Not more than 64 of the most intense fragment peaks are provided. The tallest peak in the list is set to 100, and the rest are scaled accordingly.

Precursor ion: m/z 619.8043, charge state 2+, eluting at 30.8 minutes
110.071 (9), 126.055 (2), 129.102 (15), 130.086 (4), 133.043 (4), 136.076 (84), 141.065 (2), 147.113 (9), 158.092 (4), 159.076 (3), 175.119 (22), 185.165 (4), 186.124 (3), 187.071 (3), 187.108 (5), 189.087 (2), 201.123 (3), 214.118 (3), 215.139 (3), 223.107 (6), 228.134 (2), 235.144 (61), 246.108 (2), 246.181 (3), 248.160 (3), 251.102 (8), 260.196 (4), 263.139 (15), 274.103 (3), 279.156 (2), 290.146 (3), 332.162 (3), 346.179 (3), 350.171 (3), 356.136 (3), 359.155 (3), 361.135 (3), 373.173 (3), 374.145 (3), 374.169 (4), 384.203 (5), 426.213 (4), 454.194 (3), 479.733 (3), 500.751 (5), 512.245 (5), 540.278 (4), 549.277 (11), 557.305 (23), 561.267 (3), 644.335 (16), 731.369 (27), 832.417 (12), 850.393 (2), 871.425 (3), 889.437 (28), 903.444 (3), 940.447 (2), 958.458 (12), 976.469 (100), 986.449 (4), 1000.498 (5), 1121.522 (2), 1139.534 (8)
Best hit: VYSGTSSPAVDR
Estimated confidence: 99%
Theoretical neutral mass: 1237.5939 Da
Share of listed intensity explained: 76%
Backbone bonds with an ion: 10 of 11
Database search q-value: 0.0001
Organism: Bos taurus
Peak labels: 976.469 = y10, 136.076 = imm. Y, 235.144 = a2, 889.437 = y9, 731.369 = y7, 557.305 = y5, 175.119 = y1, 644.335 = y6, 263.139 = b2, 958.458 = y10-H2O, 832.417 = y8, 1139.534 = y11, 251.102 = internal YS, 223.107 = internal YS-CO, 158.092 = y1-NH3, 540.278 = y5-NH3, 373.173 = internal TSSP, 479.733 = y10-H2O++, 159.076 = internal GT, 290.146 = y2, 332.162 = b3-H2O, 561.267 = y11-H2O++, 871.425 = y9-H2O, 350.171 = b3, 1121.522 = y11-H2O, 141.065 = internal GT-H2O, 189.087 = internal TS, 246.108 = internal SGT, 850.393 = b9

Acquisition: The sample originates from Bos taurus. Rod outer segments in LiP buffer, calmodulin titration, 5 min proteinase K or water, boiled, deoxycholate, TCEP/iodoacetamide, trypsin/Lys-C, C18 cleanup; Easy-nLC 1200 C18 120 min gradient, Orbitrap Exploris 480, 41-window DIA; pooled DDA for library. Digestion protease: trypsin. The fragmentation method was HCD, and the measurements were made on Orbitrap Exploris 480.